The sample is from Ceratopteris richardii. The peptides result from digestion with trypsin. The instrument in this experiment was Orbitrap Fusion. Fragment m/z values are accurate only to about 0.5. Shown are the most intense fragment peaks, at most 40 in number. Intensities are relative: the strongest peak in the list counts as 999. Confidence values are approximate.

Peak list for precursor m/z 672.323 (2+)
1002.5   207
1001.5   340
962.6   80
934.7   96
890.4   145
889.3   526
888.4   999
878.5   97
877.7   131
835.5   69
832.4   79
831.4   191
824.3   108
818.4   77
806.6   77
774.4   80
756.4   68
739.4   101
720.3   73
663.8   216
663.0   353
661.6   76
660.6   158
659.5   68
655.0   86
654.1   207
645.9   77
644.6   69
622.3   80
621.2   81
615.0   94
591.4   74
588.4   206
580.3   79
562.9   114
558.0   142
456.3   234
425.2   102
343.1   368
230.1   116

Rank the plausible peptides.
1) DNLLGGWYSYR [99%]

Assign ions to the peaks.
888.4: y7
889.3: y7 M+1
343.1: b3
663.0: p-H2O++
1001.5: y8
456.3: b4
1002.5: y8 M+1
588.4: y4
831.4: y6
558.0: y9++
230.1: b2
425.2: y3
739.4: b7-NH3
615.0: y10++
774.4: y5
832.4: y6 M+1

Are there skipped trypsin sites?
No.

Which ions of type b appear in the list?
b2, b3 and b4.

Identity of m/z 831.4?
It is y6 at m/z 831.4: the last 6 residues (GWYSYR), charge 1+.